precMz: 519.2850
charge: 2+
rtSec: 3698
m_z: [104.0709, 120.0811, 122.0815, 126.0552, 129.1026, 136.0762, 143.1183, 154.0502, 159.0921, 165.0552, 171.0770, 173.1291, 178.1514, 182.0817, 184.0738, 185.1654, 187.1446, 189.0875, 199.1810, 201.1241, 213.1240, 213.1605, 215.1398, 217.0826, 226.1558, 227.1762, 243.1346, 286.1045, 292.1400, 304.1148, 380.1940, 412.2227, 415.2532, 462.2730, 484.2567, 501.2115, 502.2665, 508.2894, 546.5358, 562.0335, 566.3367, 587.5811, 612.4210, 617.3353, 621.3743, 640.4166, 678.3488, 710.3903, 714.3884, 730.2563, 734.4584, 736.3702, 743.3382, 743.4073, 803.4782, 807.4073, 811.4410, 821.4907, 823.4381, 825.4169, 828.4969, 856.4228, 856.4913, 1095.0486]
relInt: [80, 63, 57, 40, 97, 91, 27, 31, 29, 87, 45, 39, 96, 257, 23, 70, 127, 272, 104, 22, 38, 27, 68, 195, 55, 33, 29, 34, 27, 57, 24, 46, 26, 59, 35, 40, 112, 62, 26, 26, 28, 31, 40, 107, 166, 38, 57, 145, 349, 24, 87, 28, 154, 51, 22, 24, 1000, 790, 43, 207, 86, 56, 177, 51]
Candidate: SESLLRGIY
Chance of being right: 0.99
Also possible: none close
Modifications: none
Theoretical neutral mass: 1036.5553 Da
Cleavages seen: 6 of 8
Organism: Homo sapiens
Order not fixed by the main ion series: S1-E2, R6-G7
Annotated peaks: 136.0762 immonium Y; 182.0817 y1; 189.0875 a2; 217.0826 b2; 286.1045 b3-H2O; 304.1148 b3; 508.2894 y4; 621.3743 y5; 734.4584 y6; 743.4073 b7; 803.4782 y7-H2O; 821.4907 y7; 828.4969 a8; 856.4913 b8

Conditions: Organism: Homo sapiens. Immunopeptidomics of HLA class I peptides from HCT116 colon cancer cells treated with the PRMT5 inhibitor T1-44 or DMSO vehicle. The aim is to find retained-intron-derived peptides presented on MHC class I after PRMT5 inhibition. Sample details: strain: HCT116; material: colon cancer cells. No protease was added before measurement. Mass spectrometer: Orbitrap Fusion Lumos.